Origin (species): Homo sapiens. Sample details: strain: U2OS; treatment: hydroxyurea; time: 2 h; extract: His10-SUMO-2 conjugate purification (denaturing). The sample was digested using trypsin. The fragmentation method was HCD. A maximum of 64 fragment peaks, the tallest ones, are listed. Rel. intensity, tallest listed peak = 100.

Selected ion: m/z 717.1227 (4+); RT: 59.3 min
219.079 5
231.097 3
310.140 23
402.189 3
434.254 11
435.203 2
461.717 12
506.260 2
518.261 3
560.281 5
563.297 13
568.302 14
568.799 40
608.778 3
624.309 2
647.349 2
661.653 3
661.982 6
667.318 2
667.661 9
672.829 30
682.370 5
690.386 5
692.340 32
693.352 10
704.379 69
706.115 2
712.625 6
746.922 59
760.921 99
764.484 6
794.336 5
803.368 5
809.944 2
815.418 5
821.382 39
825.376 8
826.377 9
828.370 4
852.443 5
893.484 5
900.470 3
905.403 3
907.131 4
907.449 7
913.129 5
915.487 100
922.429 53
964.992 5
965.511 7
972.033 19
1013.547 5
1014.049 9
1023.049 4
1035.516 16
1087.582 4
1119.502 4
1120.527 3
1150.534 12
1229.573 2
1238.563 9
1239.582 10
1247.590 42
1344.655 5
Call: TFTQRSRLFVGNLPPDITEEEMRK picked at isotope +1 - 0.90
Modified residues: none | Elemental formula: C125H202N36O39S | Calculated mass: 2863.4651 Da | Intensity explained: 68% | Bond coverage: 11 of 23 | Protein's organism: Homo sapiens | Neutral mass: 2864.462 Da (M+1 peak)
Interpreted peaks: 915.49 -> b16++; 760.92 -> b13++; 704.38 -> b12++; 922.43 -> y7+; 1247.59 -> y10+; 821.38 -> y6+; 692.34 -> y5+; 672.83 -> y11++; 310.14 -> internal PPD; 972.03 -> b17++; 1035.52 -> y8+; 563.30 -> y4+; 1150.53 -> y9+; 461.72 -> y7++; 434.25 -> y3+; 1014.05 -> b18-NH3++; 712.63 -> parent-NH3++++; 1013.55 -> b18-H2O++; 1344.66 -> y11+; 803.37 -> y6-H2O+; 905.40 -> y7-NH3+; 231.10 -> internal TE; 402.19 -> y6-H2O++; 518.26 -> y8++; 647.35 -> b11++; 1229.57 -> y10-H2O+